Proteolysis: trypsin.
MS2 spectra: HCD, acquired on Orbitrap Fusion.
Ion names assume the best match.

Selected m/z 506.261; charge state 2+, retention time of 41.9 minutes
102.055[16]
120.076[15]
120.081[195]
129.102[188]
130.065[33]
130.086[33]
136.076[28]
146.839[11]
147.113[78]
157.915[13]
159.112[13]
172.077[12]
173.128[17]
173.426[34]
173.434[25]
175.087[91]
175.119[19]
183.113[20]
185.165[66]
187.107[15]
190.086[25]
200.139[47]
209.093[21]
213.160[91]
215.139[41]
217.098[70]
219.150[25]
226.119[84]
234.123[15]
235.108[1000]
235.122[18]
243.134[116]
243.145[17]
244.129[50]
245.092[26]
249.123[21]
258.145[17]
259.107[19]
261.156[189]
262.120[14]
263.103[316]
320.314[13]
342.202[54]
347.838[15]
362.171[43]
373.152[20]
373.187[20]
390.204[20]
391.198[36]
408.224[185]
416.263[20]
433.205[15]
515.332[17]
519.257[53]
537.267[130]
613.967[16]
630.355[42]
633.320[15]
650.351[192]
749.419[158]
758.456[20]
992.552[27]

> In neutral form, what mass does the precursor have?
1010.507 Da, from (m/z − 1.00728) × 2.

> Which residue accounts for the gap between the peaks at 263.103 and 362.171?
Difference 99.068, in line with valine (V) (residue mass 99.068).

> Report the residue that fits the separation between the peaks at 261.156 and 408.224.
Peak-to-peak difference 147.068; matches phenylalanine (F), residue mass 147.068.

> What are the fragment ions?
[(147.113, "y_1"), (261.156, "y_2"), (408.224, "y_3"), (537.267, "y_4"), (650.351, "y_5"), (749.419, "y_6"), (263.103, "b_2"), (362.171, "b_3"), (129.102, "y_1-H2O"), (130.086, "y_1-NH3"), (243.145, "y_2-H2O"), (244.129, "y_2-NH3"), (391.198, "y_3-NH3"), (519.257, "y_4-H2O"), (633.320, "y_5-NH3"), (245.092, "b_2-H2O"), (235.108, "a_2"), (185.165, "VL-CO internal"), (213.160, "VL internal"), (215.139, "LE-CO internal"), (234.123, "FN-CO internal"), (243.134, "LE internal"), (262.120, "FN internal"), (342.202, "VLE internal"), (390.204, "LEF internal"), (102.055, "immonium E"), (120.081, "immonium F")]

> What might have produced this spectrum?
DFVLEFNK [high]

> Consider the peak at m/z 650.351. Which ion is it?
The signal at m/z 650.351 is annotated y_5: the last 5 residues (LEFNK), charge 1+.